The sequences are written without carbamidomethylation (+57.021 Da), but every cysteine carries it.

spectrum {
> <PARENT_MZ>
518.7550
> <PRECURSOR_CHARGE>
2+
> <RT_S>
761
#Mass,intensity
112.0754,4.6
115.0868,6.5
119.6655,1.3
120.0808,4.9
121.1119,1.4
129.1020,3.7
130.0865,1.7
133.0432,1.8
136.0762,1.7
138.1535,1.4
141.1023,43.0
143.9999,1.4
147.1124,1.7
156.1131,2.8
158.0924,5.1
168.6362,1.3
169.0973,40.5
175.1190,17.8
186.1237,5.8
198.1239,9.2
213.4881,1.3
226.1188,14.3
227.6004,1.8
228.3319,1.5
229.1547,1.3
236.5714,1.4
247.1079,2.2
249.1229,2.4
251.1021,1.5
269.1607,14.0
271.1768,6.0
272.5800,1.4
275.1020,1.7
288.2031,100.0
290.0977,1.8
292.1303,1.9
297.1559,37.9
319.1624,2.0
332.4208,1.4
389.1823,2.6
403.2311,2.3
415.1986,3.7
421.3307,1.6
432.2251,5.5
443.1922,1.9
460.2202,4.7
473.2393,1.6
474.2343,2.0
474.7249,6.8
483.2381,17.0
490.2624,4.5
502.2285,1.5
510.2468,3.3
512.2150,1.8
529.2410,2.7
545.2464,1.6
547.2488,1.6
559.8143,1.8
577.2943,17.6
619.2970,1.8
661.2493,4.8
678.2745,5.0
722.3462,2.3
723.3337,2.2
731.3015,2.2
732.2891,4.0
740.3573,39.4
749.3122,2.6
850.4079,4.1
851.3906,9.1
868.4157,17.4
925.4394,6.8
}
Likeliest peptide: KGEADTM[+15.9949]LR [favoured]
Assigned peaks: 158.0924 = y1-NH3+; 169.0973 = b2-NH3+; 175.1190 = y1+; 186.1237 = b2+; 271.1768 = y2-NH3+; 288.2031 = y2+; 297.1559 = b3-H2O+; 510.2468 = prec-NH3++; 722.3462 = y6+; 731.3015 = b7-H2O+; 732.2891 = b7-NH3+; 749.3122 = b7+; 851.3906 = y7+

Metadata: The enzyme used for digestion was trypsin. The measurements were made on Q Exactive.